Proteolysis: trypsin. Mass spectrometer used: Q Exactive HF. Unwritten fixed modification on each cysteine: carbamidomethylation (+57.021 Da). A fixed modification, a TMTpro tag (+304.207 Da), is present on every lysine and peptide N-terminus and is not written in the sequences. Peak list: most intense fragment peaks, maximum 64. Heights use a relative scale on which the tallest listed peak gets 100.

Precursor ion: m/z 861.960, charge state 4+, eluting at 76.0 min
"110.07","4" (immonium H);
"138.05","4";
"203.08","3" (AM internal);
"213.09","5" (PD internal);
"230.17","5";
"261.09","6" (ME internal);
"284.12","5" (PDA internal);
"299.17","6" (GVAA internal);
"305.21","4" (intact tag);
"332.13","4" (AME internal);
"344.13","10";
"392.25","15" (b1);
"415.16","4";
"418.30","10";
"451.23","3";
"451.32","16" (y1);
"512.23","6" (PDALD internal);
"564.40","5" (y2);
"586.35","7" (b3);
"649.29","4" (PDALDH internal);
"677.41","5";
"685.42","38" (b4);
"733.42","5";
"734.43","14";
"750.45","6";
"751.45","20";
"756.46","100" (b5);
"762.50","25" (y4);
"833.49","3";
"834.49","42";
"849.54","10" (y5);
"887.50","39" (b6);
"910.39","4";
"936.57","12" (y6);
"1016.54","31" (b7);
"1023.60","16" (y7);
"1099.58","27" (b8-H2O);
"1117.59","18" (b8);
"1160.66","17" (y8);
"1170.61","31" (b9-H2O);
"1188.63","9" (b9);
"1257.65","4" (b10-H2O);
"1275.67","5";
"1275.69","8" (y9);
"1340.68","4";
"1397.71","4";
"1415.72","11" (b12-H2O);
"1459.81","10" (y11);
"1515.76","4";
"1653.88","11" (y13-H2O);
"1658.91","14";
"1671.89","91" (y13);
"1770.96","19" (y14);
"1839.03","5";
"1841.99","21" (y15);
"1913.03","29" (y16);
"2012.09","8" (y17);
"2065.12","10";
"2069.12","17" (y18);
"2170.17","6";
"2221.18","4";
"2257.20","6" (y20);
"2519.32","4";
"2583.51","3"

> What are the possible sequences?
{"SPPVAMETASTGVAAVPDALDHSSSPTLK": "secure, 99%"}